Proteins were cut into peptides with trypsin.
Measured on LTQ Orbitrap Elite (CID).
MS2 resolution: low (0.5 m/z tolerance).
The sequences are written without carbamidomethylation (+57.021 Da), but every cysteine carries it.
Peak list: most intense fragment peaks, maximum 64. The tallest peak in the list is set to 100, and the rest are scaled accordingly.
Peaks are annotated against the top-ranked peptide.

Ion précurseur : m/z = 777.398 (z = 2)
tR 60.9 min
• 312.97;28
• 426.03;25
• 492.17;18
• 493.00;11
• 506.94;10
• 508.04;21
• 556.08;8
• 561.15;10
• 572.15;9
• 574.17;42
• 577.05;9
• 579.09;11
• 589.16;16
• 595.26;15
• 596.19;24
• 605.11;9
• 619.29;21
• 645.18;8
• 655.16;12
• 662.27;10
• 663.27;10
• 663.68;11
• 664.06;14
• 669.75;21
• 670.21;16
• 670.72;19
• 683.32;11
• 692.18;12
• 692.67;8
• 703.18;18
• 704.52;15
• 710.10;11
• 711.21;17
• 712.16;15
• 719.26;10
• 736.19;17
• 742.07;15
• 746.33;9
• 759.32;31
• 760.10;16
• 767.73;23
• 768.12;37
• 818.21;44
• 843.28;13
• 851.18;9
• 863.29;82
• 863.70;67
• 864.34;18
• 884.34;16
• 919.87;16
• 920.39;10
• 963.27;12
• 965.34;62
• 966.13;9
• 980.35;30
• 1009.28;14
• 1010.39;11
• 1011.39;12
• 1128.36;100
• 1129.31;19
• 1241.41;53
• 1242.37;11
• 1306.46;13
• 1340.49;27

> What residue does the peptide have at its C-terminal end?
Lysine, symbol K.

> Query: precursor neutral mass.
1552.781 Da, calculated as (m/z − 1.00728) × 2.

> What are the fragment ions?
312.97 -> b3, 426.03 -> b4, 561.15 -> a5, 572.15 -> b5-NH3, 574.17 -> y5, 589.16 -> b5, 703.18 -> y6, 719.26 -> b6-NH3, 736.19 -> b6, 768.12 -> prec-H2O 2+, 818.21 -> y7, 851.18 -> b7, 963.27 -> b8-NH3, 965.34 -> y8, 980.35 -> b8, 1128.36 -> y9, 1129.31 -> y9 iso1, 1241.41 -> y10, 1242.37 -> y10 iso1, 1306.46 -> b11, 1340.49 -> y11

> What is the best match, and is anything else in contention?
NVVIYFDEPTQTK (0.99)

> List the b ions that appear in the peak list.
b3, b4, b5, b6, b7, b8 and b11.